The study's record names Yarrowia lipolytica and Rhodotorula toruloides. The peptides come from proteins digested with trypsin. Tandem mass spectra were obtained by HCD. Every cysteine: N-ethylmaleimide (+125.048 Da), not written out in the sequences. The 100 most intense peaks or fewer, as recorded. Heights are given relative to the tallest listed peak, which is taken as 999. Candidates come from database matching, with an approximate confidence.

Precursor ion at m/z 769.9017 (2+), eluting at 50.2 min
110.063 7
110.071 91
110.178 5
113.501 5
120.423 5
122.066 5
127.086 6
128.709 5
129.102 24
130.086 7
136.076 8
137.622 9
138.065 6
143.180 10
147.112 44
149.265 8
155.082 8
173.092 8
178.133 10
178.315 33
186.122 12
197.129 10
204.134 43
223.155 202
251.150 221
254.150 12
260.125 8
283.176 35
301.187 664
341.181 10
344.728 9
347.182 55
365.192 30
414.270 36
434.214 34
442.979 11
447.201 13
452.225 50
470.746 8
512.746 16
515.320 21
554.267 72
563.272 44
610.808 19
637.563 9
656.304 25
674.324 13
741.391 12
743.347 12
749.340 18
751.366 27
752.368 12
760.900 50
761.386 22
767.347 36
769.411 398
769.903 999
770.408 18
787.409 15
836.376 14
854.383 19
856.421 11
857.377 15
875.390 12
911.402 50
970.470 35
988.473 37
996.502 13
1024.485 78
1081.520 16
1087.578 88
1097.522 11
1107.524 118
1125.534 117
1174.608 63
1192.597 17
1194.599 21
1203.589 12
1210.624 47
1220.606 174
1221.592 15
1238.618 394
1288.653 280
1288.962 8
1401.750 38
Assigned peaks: y1 = 147.112, y2 = 204.134, y3 = 301.187, y4 = 414.270, y5 = 515.320, y11 = 1087.578, y12 = 1174.608, y13 = 1288.653, y14 = 1401.750, b2 = 251.150, b3 = 365.192, b4 = 452.225, b7 = 767.347, b8 = 854.383, b9 = 911.402, b10 = 1024.485, b10^2 = 512.746, b11 = 1125.534, b11^2 = 563.272, b12 = 1238.618, y1-H2O = 129.102, y1-NH3 = 130.086, y2-H2O = 186.122, y3-H2O = 283.176, b3-H2O = 347.182, b4-H2O = 434.214, b7-H2O = 749.340, b8-H2O = 836.376, b9-H2O^2 = 447.201, b11-H2O = 1107.524, b11-H2O^2 = 554.267, b12-H2O = 1220.606, b12-NH3 = 1221.592, b12-H2O^2 = 610.808, a2 = 223.155, a12 = 1210.624, precursor-H2O^2 = 760.900, precursor-NH3^2 = 761.386, precursor^2 = 769.903, internal PG-CO = 127.086, internal PG = 155.082, Imm-H = 110.071, precursor^2+i = 770.408
Candidates:
#1 HINSPSMSGITIPGK, 99%
Mods: none; Mass error: -2.2 ppm; Matched intensity: 83%; Bond coverage: 12 of 14; Measured neutral mass: 1537.789 Da